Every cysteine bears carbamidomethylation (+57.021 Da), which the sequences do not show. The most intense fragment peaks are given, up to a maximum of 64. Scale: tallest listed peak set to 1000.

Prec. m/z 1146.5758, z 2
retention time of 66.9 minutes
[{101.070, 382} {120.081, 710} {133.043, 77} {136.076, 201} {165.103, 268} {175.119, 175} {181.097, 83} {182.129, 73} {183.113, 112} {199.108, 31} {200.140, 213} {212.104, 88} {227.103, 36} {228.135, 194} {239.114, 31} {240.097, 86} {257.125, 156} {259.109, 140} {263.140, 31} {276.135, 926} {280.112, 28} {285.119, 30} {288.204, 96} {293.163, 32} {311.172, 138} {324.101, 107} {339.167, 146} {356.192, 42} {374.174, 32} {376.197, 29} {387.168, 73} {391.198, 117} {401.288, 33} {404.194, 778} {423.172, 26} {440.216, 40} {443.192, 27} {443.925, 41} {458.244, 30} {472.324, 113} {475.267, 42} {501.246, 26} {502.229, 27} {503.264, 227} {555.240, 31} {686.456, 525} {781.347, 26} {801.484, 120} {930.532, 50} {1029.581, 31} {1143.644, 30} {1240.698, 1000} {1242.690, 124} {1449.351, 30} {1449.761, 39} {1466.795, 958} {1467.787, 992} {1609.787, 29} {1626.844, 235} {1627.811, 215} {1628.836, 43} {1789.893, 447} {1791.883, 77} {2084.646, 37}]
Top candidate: FQQVYCPEPNVEDTIAILR, probability 99%
Precursor mass error: +5.0 ppm
Bonds covered: 15 of 18
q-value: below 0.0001
From protein: Chaperone protein ClpB (clpB, A0AA87TF51)
Residues: 333-351
Order taken from the database: F1-Q2, P7-E8, T14-I15
Peak labels:
[{101.070, 382}(Imm-Q) {120.081, 710}(Imm-F) {133.043, 77}(Imm-C(cam)) {136.076, 201}(Imm-Y) {165.103, 268}(none) {175.119, 175}(y1) {181.097, 83}(none) {182.129, 73}(none) {183.113, 112}(none) {199.108, 31}(int. PE-CO) {200.140, 213}(int. QV-CO) {212.104, 88}(int. PN) {227.103, 36}(int. PE) {228.135, 194}(int. QV) {239.114, 31}(none) {240.097, 86}(none) {257.125, 156}(int. QQ) {259.109, 140}(b2-NH3) {263.140, 31}(int. VY) {276.135, 926}(b2) {280.112, 28}(none) {285.119, 30}(none) {288.204, 96}(y2) {293.163, 32}(none) {311.172, 138}(int. PNV) {324.101, 107}(int. YC) {339.167, 146}(none) {356.192, 42}(int. QQV) {374.174, 32}(none) {376.197, 29}(a3) {387.168, 73}(b3-NH3) {391.198, 117}(int. QVY) {401.288, 33}(y3) {404.194, 778}(b3) {423.172, 26}(int. VYC) {440.216, 40}(int. EPNV) {443.192, 27}(none) {443.925, 41}(none) {458.244, 30}(none) {472.324, 113}(y4) {475.267, 42}(a4) {501.246, 26}(none) {502.229, 27}(none) {503.264, 227}(b4) {555.240, 31}(int. PNVED) {686.456, 525}(y6) {781.347, 26}(none) {801.484, 120}(y7) {930.532, 50}(y8) {1029.581, 31}(y9) {1143.644, 30}(y10) {1240.698, 1000}(y11) {1242.690, 124}(none) {1449.351, 30}(none) {1449.761, 39}(y13-NH3) {1466.795, 958}(y13) {1467.787, 992}(y13 isotope) {1609.787, 29}(y14-NH3) {1626.844, 235}(y14) {1627.811, 215}(none) {1628.836, 43}(none) {1789.893, 447}(y15) {1791.883, 77}(none) {2084.646, 37}(none)]

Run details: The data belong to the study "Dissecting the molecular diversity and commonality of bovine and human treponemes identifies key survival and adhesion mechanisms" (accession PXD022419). Sample conditions: material: cell pellet. The proteins underwent trypsin digestion. Acquisition instrument: Q Exactive.